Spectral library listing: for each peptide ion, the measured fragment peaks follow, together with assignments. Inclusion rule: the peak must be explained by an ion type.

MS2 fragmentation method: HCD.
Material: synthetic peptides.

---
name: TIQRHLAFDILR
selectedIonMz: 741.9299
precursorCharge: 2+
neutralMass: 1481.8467
mz: [158.0917, 175.1190, 187.1431, 271.1765, 288.2004, 401.2868, 499.2952, 516.3163, 541.7917, 570.8403, 598.3309, 626.3561, 634.8618, 636.3643, 654.8797, 663.3778, 732.9399, 733.4203, 749.4486, 820.4887, 847.5094, 984.5667, 1065.5535, 1082.5747, 1195.6555, 1308.7397]
intensity: [2, 26, 3, 3, 2, 77, 14, 2, 15, 4, 10, 5, 2, 2, 5, 2, 13, 100, 3, 2, 4, 18, 3, 52, 4, 12]
ion: ["y1-NH3", "y1", "a2", "y2-NH3", "y2", "y3", "b4", "y4", "b9^2", "y9^2", "b10^2", "y10-NH3^2", "y10^2", "b5", "b11^2", "y5", "p-H2O^2", "p-NH3^2", "b6", "b7", "y7", "y8", "b9-NH3", "b9", "b10", "b11"]
Estimated confidence: very high

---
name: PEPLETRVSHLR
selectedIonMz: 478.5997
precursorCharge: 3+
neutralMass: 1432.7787
mz: [110.0713, 112.0867, 158.0924, 175.1189, 183.1491, 199.1075, 211.1436, 227.1021, 340.1882, 434.7595, 499.2805, 512.2938, 555.8229, 595.3428, 595.8367, 604.3489, 659.8654, 668.8698, 851.4875, 980.5242, 1093.6055]
intensity: [12, 4, 3, 31, 17, 53, 7, 16, 5, 29, 13, 6, 19, 5, 18, 100, 7, 14, 5, 8, 4]
ion: ["Imm-H", "Imm-R-NH3", "y1-NH3", "y1", "PL-CO internal", "a2", "PL internal", "b2", "EPL internal", "y7^2", "y8^2", "y4", "y9^2", "y10-H2O^2", "y10-NH3^2", "y10^2", "y11-H2O^2", "y11^2", "y7-NH3", "y8-NH3", "y9-NH3"]
Estimated confidence: very high

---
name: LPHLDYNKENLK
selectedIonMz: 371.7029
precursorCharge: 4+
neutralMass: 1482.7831
mz: [110.0714, 129.1023, 130.0863, 136.0758, 147.1128, 201.1233, 207.1241, 223.1554, 229.1178, 235.1188, 244.0927, 251.1498, 260.1980, 348.2041, 366.1769, 374.2401, 425.2225, 446.2291, 454.7450, 457.5734, 463.2296, 485.2738, 503.2828, 512.2589, 529.2402, 560.2897, 568.8008, 626.2925, 628.8191, 631.3771, 637.3306, 740.3376, 908.4826, 1023.5106]
intensity: [55, 65, 32, 52, 37, 5, 21, 28, 7, 100, 10, 31, 15, 13, 22, 20, 19, 12, 18, 11, 40, 19, 36, 12, 8, 6, 15, 9, 8, 25, 22, 7, 7, 13]
ion: ["Imm-H", "y1-H2O", "y1-NH3", "Imm-Y", "y1", "LD-CO internal", "PH-CO internal", "HL-CO internal", "LD internal", "PH internal", "EN internal", "HL internal", "y2", "b3", "HLD internal", "y3", "y10^3", "y7-NH3^2", "y7^2", "y11^3", "PHLD internal", "y4-H2O", "y4", "y8^2", "HLDY internal", "y9-NH3^2", "y9^2", "PHLDY internal", "y10-NH3^2", "y5", "y10^2", "PHLDYN internal", "y7", "y8"]
Estimated confidence: very high

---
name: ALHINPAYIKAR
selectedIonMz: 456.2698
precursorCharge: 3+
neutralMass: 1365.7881
mz: [110.0716, 136.0760, 141.1025, 157.1338, 169.0974, 175.1193, 185.1287, 187.6292, 223.1557, 228.1345, 244.1714, 246.1564, 251.1505, 275.1608, 304.1768, 315.1743, 322.1877, 323.6874, 325.7030, 357.2254, 359.2064, 365.1936, 374.2514, 394.8968, 409.7483, 432.5915, 435.2716, 440.7381, 450.5968, 458.2570, 466.7697, 478.2784, 487.3359, 521.3224, 523.3123, 549.3152, 591.8418, 633.3722, 650.3997, 717.4054, 721.4366, 818.4897, 880.4690, 932.5334]
intensity: [12, 18, 1, 14, 1, 4, 3, 1, 6, 4, 7, 8, 9, 3, 4, 3, 18, 20, 10, 1, 7, 8, 27, 100, 24, 11, 4, 3, 2, 3, 12, 1, 27, 1, 12, 36, 20, 1, 39, 8, 3, 7, 4, 4]
ion: ["Imm-H", "Imm-Y", "PA-CO internal", "a2", "PA internal", "y1", "b2", "y3^2", "LH-CO internal", "IN internal", "y4^2", "y2", "LH internal", "b5^2", "b3-H2O", "b6-NH3^2", "b3", "b6^2", "y5^2", "y3-NH3", "b7^2", "HIN internal", "y3", "y10^3", "y7^2", "y11^3", "b4", "b8^2", "p-NH3^3", "y8-NH3^2", "y8^2", "LHIN internal", "y4", "a5", "y9^2", "b5", "y10^2", "y5-NH3", "y5", "b7", "y6", "y7", "b8", "y8"]
Estimated confidence: very high

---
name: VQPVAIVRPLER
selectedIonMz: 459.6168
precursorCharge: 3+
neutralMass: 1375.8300
mz: [169.1336, 175.1190, 197.1285, 200.1395, 211.1077, 228.1343, 268.1654, 381.2496, 383.9081, 385.2375, 441.7796, 477.2982, 514.2985, 526.8327, 566.3540, 566.8487, 575.3586, 630.8757, 639.3890, 752.4409, 936.5623]
intensity: [6, 7, 3, 1, 6, 8, 3, 1, 3, 1, 2, 11, 2, 6, 1, 3, 100, 4, 1, 2, 3]
ion: ["PV-CO internal", "y1", "PV internal", "a2", "b2-NH3", "b2", "PVA internal", "PVAI internal", "y10^3", "y6^2", "y7^2", "y8^2", "y4", "y9^2", "y10-H2O^2", "y10-NH3^2", "y10^2", "y11-NH3^2", "y11^2", "y6-NH3", "y8-NH3"]
Estimated confidence: very high